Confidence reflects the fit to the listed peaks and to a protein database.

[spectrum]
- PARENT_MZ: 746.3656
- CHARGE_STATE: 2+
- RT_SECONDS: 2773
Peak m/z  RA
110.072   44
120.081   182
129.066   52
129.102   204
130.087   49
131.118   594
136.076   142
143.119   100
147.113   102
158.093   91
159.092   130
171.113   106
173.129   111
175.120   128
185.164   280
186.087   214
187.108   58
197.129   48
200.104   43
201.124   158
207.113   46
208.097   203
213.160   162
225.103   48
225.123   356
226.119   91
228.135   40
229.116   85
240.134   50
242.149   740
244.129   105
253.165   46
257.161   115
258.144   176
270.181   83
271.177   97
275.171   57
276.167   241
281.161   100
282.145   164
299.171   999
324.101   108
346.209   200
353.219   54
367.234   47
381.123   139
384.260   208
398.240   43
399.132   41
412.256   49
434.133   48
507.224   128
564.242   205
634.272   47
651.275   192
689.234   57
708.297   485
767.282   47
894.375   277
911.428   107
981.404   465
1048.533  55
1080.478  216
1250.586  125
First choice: not identified
Measured neutral mass: 1490.717 Da

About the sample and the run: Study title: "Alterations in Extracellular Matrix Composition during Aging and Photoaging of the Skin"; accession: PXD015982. This sample is of Homo sapiens origin. Conditions of this sample: material: skin, inner arm (sun-protected). Enzymatic digestion was performed using trypsin. Run on LTQ Orbitrap Velos.